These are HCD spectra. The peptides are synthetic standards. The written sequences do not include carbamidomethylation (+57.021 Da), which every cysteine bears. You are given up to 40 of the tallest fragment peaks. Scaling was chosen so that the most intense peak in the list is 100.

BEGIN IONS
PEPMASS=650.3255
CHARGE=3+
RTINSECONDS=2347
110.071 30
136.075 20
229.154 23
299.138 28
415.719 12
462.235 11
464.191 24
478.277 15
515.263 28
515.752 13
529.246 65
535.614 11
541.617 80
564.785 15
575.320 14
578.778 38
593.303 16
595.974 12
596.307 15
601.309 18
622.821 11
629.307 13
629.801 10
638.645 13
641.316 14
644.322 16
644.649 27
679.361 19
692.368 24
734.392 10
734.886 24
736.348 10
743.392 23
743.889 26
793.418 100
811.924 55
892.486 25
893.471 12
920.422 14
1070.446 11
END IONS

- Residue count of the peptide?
  It contains 16 residues.

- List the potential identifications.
  YYHQLSQHVTVDVFGR [0.99]

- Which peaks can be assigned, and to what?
  793.418 y7, 541.617 y14+++, 529.246 b8++, 811.924 y14++, 578.778 b9++, 110.071 Imm-H, 299.138 a2, 644.649 parent-NH3+++, 743.889 y13++ iso1, 892.486 y8, 692.368 y6, 464.191 b3, 734.886 y13-NH3++, 743.392 y13++, 136.075 Imm-Y, 679.361 y12++, 593.303 y5, 644.322 parent-H2O+++, 596.307 y15+++ iso1, 478.277 y4, 920.422 b7, 629.307 b10++, 595.974 y15+++, 622.821 y11++, 734.392 y13-H2O++, 736.348 b12++